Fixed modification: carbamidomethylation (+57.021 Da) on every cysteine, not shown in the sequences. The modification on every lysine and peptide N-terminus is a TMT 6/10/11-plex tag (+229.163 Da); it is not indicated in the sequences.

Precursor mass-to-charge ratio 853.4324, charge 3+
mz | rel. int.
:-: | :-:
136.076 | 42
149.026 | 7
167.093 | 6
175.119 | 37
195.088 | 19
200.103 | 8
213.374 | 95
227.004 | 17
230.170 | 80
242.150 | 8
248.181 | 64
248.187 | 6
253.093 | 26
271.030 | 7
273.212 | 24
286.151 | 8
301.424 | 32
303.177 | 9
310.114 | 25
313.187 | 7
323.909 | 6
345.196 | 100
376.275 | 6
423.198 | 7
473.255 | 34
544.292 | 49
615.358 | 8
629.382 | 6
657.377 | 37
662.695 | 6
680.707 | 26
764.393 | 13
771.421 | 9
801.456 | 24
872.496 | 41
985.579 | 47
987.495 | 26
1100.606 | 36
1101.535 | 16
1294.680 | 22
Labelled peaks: 136.076 = Imm-Y; 167.093 = int. GH-CO; 175.119 = y1; 195.088 = int. GH; 200.103 = int. QA; 230.170 = intact tag; 242.150 = int. LQ; 253.093 = int. HD; 286.151 = y2-NH3; 303.177 = y2; 310.114 = int. GHD; 313.187 = int. QAL; 345.196 = b1; 423.198 = int. GHDL; 473.255 = b2; 544.292 = b3; 615.358 = y5; 629.382 = a4; 657.377 = b4; 771.421 = b5; 801.456 = y7; 872.496 = y8; 985.579 = y9; 987.495 = b7; 1100.606 = y10; 1101.535 = b8; 1294.680 = y12
Leading candidate: N(+0.98)QALNTDNYGHDLASVQALQR
Estimated confidence: 98%
Alternative assignments: -
Mods: deamidation on N1
Formula: C105[13C]4H173N32[15N]O38
Calculated monoisotopic mass: 2557.2724 Da
Precursor error: +1.2 ppm
Cleavages seen: 15 of 20
Neutral mass: 2557.275 Da

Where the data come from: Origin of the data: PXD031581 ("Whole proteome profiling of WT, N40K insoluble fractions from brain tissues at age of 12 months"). The sample analysed here came from Mus musculus. Experimental condition: run type: fraction series; material: hippocampus; time: 12 months of age; extract: RIPA-insoluble fraction (8 M urea, 2% SDS); tmt mix: wild type and N40K transgenic; fraction: 29. Peptides were generated by digestion with trypsin. Fragmentation by HCD; spectra measured on Q Exactive HF.